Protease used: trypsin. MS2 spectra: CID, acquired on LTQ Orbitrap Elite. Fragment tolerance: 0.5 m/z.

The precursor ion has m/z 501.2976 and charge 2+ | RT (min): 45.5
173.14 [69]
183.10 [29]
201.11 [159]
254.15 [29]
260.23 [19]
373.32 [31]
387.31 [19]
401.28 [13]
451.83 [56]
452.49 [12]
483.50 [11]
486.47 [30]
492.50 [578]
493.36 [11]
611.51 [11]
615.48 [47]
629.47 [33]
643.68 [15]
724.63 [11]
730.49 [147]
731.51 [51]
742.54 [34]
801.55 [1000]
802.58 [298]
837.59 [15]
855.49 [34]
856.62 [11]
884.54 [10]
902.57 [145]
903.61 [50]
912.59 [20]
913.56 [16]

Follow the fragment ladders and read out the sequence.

Precursor neutral mass is 1000.581 Da (m/z 501.2976, charge state 2+).

In the y series, reading runs from the C-terminus and begins at water plus a proton (19.018):
y2 260.23: +241.21 = a gap that fits K/Q + L/I (order open)
y3 373.32: +113.09 = L/I
y4 486.47: +113.15 = L/I
y5 615.48: +129.01 = E
y6 730.49: +115.01 = D
y7 801.55: +71.06 = A
y8 902.57: +101.02 = T
Subtract the last y ion from the whole peptide (MH+): 99.02 = V

b ions read from the N-terminal end; the starting point is a proton (1.007):
b2 201.11: +200.10 = a gap that fits A + E, or C + P, or L/I + S, or T + V (order open)
b ion 629.47: +428.36 = residues not identified by this step
b ion 742.54: +113.07 = L/I
b ion 855.49: +112.95 = L/I
Gap between the last b ion and the whole peptide (MH+, less water): 128.09 = K/Q

Calculated mass 1000.580 Da; matched peptide VTADEIIIK. The masses do not tell L from I or K from Q, so that choice is not read from the ladders.

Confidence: 99%
Identified fragments: 801.55 [y7], 492.50 [prec-18^2+], 802.58 [y7 M+1], 201.11 [b2], 730.49 [y6], 902.57 [y8], 173.14 [a2], 451.83 [y8^2+], 731.51 [y6 M+1], 903.61 [y8 M+1], 615.48 [y5], 742.54 [b7], 855.49 [b8], 629.47 [b6], 373.32 [y3], 486.47 [y4], 254.15 [b3-18], 183.10 [b2-18], 260.23 [y2], 856.62 [b8 M+1], 884.54 [y8-18]